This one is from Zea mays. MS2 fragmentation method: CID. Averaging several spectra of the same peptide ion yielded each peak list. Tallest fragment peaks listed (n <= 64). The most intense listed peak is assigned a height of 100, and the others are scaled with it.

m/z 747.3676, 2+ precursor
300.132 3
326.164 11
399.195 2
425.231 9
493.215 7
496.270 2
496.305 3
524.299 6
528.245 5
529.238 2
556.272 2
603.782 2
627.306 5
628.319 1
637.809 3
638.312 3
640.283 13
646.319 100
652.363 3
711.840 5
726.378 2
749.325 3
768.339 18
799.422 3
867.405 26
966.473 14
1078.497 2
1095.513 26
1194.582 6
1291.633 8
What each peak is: {"493.215": "y3+", "640.283": "y4+", "768.339": "y5+", "867.405": "y6+", "966.473": "y7+", "1095.513": "y8+", "1194.582": "y9+", "1291.633": "y10+", "646.319": "y10++", "711.840": "y11++", "300.132": "b3+", "528.245": "b5+", "627.306": "b6+", "726.378": "b7+", "1078.497": "y8-NH3+", "637.809": "y10-NH3++", "326.164": "internal PVE", "425.231": "internal PVEV", "524.299": "internal PVEVV", "652.363": "internal PVEVVQ", "628.319": "b6+ iso1", "638.312": "y10-NH3++ iso1"}
Peptide call: AMPVEVVQFC(cam)WK
How sure: 99%
Molecular formula: C69H104N16O17S2; Calculated monoisotopic mass: 1492.7207 Da; Matched intensity: 94%; Bond coverage: 9 of 11